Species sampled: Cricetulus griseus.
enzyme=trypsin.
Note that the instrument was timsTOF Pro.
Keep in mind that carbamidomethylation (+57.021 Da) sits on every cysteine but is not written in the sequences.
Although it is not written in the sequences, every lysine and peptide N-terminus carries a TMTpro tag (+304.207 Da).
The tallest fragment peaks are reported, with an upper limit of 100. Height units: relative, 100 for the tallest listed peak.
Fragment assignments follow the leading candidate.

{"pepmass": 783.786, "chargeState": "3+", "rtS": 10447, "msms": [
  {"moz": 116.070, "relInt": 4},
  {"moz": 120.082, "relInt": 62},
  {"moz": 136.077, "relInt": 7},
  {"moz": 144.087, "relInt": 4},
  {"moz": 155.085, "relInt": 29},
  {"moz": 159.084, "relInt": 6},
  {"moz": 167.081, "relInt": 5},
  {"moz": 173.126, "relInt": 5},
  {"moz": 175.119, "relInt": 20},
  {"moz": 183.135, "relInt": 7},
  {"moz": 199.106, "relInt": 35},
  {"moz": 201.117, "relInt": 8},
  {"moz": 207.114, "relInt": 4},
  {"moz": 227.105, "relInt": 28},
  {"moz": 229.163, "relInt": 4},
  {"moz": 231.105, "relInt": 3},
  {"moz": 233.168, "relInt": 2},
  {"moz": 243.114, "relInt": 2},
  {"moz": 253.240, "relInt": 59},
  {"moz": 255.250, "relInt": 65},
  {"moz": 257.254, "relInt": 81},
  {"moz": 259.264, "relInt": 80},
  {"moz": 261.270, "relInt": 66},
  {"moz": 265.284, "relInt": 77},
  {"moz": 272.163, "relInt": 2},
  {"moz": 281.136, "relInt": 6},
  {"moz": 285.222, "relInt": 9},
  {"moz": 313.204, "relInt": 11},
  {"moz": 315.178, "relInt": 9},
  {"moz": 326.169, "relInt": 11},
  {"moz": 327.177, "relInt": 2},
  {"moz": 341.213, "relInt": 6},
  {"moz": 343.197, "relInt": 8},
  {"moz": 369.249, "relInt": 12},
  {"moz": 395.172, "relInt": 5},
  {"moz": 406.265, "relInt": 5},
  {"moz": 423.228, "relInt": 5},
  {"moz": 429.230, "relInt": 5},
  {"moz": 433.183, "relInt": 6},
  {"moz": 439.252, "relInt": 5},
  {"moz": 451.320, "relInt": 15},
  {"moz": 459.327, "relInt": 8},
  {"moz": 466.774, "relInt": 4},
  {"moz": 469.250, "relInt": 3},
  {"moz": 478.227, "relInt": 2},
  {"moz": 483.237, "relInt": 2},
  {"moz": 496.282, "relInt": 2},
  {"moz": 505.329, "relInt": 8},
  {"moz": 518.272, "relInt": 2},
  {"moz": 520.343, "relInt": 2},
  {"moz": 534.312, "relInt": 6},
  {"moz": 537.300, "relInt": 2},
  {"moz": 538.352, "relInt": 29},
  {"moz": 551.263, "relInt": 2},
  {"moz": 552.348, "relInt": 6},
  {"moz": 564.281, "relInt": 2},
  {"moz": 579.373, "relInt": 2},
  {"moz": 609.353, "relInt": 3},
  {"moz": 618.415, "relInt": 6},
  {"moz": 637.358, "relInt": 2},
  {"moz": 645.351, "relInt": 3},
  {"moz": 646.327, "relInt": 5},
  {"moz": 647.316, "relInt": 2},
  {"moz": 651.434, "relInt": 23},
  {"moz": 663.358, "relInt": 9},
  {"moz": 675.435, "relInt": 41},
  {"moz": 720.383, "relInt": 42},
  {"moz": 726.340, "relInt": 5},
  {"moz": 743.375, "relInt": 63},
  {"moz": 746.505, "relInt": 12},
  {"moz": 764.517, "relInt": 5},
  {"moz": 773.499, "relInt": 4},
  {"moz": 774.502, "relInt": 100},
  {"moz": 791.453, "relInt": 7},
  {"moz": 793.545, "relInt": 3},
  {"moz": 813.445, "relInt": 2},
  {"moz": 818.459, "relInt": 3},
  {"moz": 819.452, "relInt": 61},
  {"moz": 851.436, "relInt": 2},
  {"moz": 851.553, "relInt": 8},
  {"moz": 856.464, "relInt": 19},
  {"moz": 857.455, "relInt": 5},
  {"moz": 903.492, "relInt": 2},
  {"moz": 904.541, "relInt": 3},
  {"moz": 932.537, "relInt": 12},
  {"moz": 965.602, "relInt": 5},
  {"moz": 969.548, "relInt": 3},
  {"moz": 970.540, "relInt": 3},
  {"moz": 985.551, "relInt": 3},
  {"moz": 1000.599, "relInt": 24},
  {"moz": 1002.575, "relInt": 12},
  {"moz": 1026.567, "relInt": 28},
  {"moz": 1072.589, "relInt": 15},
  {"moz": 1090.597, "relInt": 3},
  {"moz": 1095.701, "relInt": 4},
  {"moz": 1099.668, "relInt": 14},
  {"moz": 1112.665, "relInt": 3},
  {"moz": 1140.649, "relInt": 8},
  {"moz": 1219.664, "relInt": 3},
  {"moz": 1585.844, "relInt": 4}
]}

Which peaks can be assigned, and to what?
immonium F 120.082
y1 451.320
y2-H2O 520.343
b3 534.312
y2 538.352
b4-H2O 645.351
y3 651.434
b4 663.358
b5 720.383
y4-H2O 746.505
y4 764.517
a6 791.453
b6 819.452
y5 851.553
a7 904.541
b7 932.537
y6 965.602
b8-H2O 985.551
b9-H2O 1072.589
b9 1090.597
y7 1112.665
b10-H2O 1219.664

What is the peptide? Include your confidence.
AASEGVLASFFNSLLSK, probability 0.99

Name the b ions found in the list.
b3, b4, b5, b6, b7 and b9.

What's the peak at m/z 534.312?
The ion at m/z 534.312 is b3, corresponding to the first 3 residues (AAS), charge 1+.